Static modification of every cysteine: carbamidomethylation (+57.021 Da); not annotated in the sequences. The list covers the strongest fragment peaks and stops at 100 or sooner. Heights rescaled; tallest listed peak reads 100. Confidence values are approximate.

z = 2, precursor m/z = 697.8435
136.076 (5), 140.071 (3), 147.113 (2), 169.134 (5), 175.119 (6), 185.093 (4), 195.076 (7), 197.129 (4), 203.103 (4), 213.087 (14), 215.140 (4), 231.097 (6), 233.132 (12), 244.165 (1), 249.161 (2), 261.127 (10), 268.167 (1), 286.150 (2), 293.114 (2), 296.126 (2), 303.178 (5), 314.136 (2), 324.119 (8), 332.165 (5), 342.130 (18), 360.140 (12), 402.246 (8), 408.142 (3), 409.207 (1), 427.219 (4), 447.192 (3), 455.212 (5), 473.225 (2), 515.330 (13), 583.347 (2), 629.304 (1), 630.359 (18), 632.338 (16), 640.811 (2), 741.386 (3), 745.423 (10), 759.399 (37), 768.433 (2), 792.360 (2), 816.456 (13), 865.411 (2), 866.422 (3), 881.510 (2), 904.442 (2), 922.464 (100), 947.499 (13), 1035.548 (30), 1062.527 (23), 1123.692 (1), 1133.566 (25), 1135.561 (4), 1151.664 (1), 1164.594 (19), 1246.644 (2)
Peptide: ETEIYEDIVQR
P(correct): 99%
Modified residues: none; Chemical formula: C60H95N15O23; Monoisotopic mass: 1393.6725 Da; Mass error: -0.1 ppm; Explained intensity: 61%; Bond coverage: 9 of 10; Species: Trichoplusia ni; Residues whose order the peaks leave open: E1-T2
Annotated peaks: 922.464 is y7, 759.399 is y6, 1035.548 is y8, 1164.594 is y9, 630.359 is y5, 342.130 is b3-H2O, 213.087 is b2-H2O, 515.330 is y4, 360.140 is b3, 402.246 is y3, 175.119 is y1, 231.097 is b2, 303.178 is y2, 136.076 is Y immonium, 455.212 is b4-H2O, 203.103 is a2, 408.142 is internal YED, 741.386 is y6-H2O, 293.114 is internal YE, 473.225 is b4, 286.150 is y2-NH3

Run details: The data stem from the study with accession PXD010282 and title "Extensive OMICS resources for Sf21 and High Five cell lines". Organisms in this study: Spodoptera frugiperda and Trichoplusia ni. Sample details: strain: High Five; material: cells; extract: tryptic peptides, high pH reversed-phase prefractionated; method: MaxQuant Andromeda peak list, HCD FTMS. Peptides were produced with trypsin as the protease. Charge deconvolution was applied to those fragments whose charge was readable.